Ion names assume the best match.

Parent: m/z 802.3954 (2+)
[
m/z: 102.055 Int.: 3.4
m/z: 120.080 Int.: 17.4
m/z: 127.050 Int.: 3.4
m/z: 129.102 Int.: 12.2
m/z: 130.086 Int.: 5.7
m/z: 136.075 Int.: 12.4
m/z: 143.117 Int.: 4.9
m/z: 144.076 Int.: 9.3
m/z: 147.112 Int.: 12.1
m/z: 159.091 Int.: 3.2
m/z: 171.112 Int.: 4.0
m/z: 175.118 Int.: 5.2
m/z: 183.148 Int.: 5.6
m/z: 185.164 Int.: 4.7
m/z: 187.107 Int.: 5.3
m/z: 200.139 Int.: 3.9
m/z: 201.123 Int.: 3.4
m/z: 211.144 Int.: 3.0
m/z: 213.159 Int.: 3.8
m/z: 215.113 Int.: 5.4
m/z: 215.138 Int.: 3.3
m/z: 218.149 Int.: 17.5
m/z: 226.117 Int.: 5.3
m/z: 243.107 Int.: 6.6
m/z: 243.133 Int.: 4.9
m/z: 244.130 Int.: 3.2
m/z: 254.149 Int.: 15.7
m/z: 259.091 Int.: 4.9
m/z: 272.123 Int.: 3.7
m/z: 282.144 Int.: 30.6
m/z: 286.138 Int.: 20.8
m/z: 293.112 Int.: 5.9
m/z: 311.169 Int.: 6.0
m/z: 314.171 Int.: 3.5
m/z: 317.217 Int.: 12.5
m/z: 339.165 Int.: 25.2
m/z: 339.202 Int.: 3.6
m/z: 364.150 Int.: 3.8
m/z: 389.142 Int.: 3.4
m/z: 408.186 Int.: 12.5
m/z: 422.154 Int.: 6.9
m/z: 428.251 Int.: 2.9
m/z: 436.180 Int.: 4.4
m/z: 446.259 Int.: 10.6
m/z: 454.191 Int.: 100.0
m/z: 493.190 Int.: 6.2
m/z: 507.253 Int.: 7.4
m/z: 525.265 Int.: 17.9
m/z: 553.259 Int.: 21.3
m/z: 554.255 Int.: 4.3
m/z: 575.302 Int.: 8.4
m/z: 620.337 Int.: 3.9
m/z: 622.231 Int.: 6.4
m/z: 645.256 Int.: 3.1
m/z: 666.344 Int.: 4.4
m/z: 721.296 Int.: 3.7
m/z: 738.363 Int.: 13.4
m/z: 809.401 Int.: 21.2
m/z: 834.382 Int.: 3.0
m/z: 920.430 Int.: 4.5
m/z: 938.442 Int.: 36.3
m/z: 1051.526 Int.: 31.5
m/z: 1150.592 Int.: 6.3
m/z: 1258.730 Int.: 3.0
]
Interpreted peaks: 102.055 [immonium E], 129.102 [y1-H2O], 130.086 [y1-NH3], 136.075 [immonium Y], 143.117 [GL-CO internal], 147.112 [y1], 171.112 [GL internal], 185.164 [VI-CO internal], 200.139 [y2-H2O], 201.123 [y2-NH3], 213.159 [VI internal], 215.138 [IE-CO internal], 218.149 [y2], 243.133 [IE internal], 254.149 [a3], 259.091 [EE internal], 272.123 [GDV internal], 282.144 [b3], 286.138 [LGD internal], 293.112 [YE internal], 311.169 [a4], 314.171 [IEA internal], 317.217 [y3], 339.165 [b4], 364.150 [EAY internal], 422.154 [YEE internal], 428.251 [y4-H2O], 436.180 [b5-H2O], 446.259 [y4], 454.191 [b5], 493.190 [EAYE internal], 525.265 [a6], 553.259 [b6], 575.302 [y5], 666.344 [b7], 738.363 [y6], 809.401 [y7], 920.430 [y8-H2O], 938.442 [y8], 1051.526 [y9], 1150.592 [y10]
Interpretation: [-17.0265]-QGLGDVIEAYEEVAK
Confidence: almost certain
Chemical formula: C71H110N16O26
Precursor mass error: -0.9 ppm
Intensity explained: 80%
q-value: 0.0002

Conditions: Proteins were cut into peptides with trypsin. Run on Q Exactive HF, fragmented with HCD.